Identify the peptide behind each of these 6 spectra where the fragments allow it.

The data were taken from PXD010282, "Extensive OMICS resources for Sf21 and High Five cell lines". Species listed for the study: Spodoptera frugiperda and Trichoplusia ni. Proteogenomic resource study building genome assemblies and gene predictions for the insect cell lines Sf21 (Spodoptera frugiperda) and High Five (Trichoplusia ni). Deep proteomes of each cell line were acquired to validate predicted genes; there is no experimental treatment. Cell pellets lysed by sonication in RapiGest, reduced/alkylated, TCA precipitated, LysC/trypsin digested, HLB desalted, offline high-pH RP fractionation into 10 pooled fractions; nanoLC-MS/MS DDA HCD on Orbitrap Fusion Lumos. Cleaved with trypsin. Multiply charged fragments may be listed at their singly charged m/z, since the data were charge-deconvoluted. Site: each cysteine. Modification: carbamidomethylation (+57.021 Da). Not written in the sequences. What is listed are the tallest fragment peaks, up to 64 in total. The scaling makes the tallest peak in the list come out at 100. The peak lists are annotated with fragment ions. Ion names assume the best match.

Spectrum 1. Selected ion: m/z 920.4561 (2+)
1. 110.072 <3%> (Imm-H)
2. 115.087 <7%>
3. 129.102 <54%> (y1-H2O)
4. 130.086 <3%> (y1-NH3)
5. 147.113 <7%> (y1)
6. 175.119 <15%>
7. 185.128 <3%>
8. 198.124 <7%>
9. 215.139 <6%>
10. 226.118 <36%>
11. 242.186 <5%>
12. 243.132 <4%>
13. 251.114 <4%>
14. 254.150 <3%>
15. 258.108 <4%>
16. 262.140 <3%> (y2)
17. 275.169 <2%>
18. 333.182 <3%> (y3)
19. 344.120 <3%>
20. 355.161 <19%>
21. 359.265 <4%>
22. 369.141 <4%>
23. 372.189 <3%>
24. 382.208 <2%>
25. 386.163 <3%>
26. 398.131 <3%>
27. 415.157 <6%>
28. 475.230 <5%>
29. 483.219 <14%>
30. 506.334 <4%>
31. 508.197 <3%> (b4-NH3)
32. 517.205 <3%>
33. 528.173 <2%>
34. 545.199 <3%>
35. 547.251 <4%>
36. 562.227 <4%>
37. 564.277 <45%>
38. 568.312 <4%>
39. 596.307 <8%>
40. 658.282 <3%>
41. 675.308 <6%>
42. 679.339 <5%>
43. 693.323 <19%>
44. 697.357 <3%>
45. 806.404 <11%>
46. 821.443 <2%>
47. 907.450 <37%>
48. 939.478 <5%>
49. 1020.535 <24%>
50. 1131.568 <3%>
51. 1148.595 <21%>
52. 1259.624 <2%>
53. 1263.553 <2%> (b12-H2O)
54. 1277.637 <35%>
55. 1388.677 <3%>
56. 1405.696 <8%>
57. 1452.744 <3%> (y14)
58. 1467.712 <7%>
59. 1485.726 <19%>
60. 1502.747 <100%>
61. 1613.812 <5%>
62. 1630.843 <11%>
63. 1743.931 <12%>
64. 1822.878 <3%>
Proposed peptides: {"QCVHAAQQEAASLLADK": "low, 45%", "other": "low, 55%"}

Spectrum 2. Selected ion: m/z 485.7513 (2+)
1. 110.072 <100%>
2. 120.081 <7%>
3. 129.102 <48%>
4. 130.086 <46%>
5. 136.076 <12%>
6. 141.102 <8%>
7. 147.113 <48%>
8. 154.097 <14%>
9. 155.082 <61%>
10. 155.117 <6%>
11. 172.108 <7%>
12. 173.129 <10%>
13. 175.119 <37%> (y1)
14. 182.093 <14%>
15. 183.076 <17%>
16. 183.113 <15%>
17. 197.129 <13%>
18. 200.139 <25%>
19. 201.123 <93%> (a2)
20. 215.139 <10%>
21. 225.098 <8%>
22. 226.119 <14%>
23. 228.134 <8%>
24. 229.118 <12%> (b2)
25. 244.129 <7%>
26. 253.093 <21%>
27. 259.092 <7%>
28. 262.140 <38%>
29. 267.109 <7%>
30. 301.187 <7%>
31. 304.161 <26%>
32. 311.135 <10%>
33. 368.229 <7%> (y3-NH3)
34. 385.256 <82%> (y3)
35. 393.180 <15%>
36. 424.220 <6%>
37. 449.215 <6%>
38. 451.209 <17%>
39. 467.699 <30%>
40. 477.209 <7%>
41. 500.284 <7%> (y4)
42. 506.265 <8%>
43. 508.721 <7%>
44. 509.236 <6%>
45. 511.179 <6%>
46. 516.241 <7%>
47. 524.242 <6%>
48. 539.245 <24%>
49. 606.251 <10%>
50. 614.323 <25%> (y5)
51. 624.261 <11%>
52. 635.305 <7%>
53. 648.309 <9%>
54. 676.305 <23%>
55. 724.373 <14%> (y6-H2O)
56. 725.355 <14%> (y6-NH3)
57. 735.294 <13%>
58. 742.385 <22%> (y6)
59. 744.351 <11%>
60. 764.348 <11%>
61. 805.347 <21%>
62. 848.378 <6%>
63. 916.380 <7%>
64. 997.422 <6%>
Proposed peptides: {"DLQNDPIR": "fairly high, 90%"}

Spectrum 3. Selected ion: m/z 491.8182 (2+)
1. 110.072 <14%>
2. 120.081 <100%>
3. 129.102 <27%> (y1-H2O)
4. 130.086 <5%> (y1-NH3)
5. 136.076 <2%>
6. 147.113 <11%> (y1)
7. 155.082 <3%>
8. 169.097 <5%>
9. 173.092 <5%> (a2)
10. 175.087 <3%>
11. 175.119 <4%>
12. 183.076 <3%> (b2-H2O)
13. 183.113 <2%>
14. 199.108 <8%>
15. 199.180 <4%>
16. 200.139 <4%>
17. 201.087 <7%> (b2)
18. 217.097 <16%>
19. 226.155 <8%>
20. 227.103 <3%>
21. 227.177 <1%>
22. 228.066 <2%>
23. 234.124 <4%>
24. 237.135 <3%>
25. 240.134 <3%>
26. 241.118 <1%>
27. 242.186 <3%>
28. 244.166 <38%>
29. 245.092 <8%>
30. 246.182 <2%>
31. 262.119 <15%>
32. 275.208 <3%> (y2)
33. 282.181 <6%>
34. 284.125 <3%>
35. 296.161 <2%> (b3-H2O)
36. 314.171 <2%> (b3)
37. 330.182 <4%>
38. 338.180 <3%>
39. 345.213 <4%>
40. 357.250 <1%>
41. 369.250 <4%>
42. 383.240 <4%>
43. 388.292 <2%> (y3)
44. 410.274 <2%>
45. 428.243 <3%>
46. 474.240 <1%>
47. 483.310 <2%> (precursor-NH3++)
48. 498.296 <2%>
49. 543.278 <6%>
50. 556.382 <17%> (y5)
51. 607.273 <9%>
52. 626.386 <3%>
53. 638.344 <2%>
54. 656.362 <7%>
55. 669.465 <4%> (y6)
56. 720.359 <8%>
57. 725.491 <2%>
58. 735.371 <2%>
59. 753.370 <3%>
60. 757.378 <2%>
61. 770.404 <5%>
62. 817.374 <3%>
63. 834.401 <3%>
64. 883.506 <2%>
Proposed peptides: {"EAILPALKK": "fairly high, 85%", "other": "very low, 15%"}

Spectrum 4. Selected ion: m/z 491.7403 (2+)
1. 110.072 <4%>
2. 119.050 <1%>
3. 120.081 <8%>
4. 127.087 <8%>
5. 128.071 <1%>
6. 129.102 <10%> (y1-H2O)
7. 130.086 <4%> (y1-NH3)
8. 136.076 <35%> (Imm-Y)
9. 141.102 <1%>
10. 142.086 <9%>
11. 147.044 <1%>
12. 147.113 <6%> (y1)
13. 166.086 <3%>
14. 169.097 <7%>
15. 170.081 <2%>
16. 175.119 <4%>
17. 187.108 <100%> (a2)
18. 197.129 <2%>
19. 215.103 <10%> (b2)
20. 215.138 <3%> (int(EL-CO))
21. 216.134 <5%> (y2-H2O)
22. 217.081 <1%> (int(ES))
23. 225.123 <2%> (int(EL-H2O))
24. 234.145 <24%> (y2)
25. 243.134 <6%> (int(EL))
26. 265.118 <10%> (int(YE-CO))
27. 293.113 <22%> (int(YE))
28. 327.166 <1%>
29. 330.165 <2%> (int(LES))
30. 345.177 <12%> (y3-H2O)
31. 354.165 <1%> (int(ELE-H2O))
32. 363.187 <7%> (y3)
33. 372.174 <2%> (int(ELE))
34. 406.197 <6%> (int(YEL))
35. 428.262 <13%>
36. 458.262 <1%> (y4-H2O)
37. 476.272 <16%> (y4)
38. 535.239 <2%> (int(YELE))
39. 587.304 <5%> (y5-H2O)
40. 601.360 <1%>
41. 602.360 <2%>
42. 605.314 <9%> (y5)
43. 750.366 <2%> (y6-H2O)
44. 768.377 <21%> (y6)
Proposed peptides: {"DVYELESK": "high, 99%"}

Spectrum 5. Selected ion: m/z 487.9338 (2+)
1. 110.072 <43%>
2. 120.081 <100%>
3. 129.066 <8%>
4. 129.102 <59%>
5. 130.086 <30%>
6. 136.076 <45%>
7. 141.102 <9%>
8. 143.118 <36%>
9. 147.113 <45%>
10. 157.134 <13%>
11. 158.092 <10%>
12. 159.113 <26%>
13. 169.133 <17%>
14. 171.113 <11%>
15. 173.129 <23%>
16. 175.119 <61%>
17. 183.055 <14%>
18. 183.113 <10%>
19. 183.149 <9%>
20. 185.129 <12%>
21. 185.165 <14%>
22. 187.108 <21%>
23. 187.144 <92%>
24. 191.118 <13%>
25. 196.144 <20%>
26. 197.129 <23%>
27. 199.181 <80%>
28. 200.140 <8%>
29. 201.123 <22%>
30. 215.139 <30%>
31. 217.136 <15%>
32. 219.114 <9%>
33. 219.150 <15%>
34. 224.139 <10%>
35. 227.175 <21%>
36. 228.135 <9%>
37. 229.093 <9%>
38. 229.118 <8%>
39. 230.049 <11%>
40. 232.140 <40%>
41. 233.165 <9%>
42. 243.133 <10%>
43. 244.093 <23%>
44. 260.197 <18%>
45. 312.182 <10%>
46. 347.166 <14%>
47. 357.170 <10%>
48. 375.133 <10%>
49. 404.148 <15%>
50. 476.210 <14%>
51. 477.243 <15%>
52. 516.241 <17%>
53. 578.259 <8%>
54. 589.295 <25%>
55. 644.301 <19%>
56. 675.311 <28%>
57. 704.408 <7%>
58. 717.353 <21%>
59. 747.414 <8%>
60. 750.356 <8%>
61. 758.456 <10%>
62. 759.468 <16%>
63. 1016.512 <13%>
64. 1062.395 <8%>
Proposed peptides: none found

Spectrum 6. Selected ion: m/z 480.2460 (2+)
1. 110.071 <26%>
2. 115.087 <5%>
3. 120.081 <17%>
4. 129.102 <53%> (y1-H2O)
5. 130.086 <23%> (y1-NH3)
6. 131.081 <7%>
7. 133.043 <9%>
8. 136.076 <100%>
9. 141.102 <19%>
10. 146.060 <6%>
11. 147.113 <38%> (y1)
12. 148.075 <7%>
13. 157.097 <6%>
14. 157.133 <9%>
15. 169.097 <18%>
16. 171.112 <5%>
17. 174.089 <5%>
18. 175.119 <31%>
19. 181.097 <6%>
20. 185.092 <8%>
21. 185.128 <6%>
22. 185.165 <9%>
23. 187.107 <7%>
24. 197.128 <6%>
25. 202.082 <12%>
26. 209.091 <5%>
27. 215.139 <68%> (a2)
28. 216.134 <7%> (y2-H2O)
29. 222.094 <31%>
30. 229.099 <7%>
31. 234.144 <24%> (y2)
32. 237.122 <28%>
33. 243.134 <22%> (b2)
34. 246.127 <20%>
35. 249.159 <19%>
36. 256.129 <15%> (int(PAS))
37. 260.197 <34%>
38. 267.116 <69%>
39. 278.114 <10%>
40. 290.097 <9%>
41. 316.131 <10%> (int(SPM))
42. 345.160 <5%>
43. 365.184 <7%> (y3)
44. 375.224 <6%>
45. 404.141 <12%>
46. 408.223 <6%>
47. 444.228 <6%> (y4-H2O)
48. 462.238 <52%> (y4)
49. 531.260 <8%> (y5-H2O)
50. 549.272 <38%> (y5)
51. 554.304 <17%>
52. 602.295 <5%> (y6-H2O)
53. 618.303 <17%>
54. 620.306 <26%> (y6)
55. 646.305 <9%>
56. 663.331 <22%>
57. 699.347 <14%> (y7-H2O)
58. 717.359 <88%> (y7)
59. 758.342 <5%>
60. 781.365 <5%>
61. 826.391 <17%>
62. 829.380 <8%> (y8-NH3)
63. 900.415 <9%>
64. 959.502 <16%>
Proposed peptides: {"LEPASPMSK": "high, 99%"}